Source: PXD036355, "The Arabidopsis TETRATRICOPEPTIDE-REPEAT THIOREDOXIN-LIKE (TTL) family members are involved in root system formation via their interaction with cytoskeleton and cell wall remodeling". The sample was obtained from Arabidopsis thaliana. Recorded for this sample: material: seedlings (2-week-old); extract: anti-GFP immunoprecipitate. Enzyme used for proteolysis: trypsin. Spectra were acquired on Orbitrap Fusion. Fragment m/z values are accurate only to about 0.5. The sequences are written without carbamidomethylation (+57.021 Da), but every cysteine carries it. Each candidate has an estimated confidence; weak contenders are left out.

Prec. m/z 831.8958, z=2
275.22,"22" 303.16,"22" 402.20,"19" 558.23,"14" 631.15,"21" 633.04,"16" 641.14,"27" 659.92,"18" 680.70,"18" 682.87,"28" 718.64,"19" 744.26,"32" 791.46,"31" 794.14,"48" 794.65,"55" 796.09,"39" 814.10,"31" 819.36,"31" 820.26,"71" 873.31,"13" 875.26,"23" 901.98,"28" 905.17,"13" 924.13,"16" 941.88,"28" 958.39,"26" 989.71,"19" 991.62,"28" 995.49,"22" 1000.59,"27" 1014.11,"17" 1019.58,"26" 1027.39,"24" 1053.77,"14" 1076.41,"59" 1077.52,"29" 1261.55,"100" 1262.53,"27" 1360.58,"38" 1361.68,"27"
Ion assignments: 275.22 a2, 303.16 b2, 402.20 b3, 558.23 y4, 1019.58 y8, 1076.41 y9, 1077.52 y9 13C, 1261.55 y11, 1262.53 y11 13C, 1360.58 y12, 1361.68 y12 13C
Peptide call: [Delta:H(2)C(2)]-IYVGQGDSCVTYFK
Est. probability: 0.25
Not ruled out: none of these (confidence 0.75)
Observed mass: 1661.777 Da